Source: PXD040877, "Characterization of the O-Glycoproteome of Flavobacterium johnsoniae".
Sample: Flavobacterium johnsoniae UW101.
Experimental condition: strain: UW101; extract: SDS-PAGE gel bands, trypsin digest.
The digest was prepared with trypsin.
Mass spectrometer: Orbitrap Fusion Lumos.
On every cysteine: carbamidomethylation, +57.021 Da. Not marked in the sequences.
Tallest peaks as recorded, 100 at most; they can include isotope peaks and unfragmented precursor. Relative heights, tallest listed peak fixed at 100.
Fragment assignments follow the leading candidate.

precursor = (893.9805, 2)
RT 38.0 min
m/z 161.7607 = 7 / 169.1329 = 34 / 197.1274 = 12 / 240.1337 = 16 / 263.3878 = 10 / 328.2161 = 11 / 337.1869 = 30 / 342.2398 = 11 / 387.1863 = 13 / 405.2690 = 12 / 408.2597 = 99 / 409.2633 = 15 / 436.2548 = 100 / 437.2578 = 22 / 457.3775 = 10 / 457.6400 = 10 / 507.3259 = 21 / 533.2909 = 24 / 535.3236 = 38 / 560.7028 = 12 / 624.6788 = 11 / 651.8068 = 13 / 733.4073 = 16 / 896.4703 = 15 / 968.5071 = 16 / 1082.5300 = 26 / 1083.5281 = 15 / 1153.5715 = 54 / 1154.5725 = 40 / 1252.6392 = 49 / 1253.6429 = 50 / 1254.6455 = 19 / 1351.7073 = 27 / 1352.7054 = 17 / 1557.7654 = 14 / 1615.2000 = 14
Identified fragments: 533.2909 y4; 733.4073 y6 +SL; 896.4703 y7 +Y; 1082.5300 y9 +DA; 1153.5715 y10 +A; 1252.6392 y11 +V; 1351.7073 y12 +V; 240.1337 b3 +(+26)-VGG; 337.1869 b4 +P; 436.2548 b5 +V; 535.3236 b6 +V; 387.1863 y3-H2O; 408.2597 a5; 507.3259 a6; 169.1329 int PV-CO; 197.1274 int PV; 409.2633 a5 iso1; 437.2578 b5 iso1; 1083.5281 y9 iso1; 1154.5725 y10 iso1; 1253.6429 y11 iso1; 1254.6455 y11 iso2; 1352.7054 y12 iso1
Interpretation: (+26)-VGGPVVVADAYSLKEEK
Posterior probability: 90%
Modified residues: an acetaldehyde adduct on the N-terminus | Monoisotopic mass: 1785.9513 Da | Explained intensity: 83% | Protein's organism: Flavobacterium johnsoniae | Stretches of unproven order: V1-G3, D9-A10, S12-L13, K14-K17